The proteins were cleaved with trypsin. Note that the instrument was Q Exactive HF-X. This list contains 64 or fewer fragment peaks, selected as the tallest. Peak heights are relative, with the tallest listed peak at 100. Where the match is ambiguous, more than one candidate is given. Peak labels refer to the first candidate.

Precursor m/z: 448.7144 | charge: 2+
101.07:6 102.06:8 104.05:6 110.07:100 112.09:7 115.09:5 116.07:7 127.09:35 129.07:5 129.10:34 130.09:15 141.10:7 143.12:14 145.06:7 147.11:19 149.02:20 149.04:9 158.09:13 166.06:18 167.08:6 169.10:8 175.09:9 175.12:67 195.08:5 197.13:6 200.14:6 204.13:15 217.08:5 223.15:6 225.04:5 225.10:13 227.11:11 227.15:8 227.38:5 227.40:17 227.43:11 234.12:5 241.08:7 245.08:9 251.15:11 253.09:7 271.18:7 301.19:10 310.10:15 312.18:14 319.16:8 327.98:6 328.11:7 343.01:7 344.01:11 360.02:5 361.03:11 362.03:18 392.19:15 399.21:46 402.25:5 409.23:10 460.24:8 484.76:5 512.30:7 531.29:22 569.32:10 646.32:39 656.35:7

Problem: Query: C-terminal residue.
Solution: Residue: arginine (R).

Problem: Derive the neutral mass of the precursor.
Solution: The expression (m/z − 1.00728) × 2 evaluates to 895.414 Da.

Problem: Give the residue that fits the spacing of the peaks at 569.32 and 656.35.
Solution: The spacing of 87.03 matches serine (S), whose residue mass is 87.03.

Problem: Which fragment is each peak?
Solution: y1 (175.12); y2 (312.18); y3 (399.21); y4 (512.30); y5 (569.32); y6 (656.35); b2 (241.08); b3 (328.11); y1-NH3 (158.09); b3-H2O (310.10); Q immonium (101.07); E immonium (102.06); H immonium (110.07); R-NH3 immonium (112.09)

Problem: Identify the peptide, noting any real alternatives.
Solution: {"[Gln->pyro-Glu]-QESGISHR": 0.99}

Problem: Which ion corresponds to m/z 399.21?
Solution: m/z 399.21 corresponds to y3, i.e. the last 3 residues (SHR), charge 1+.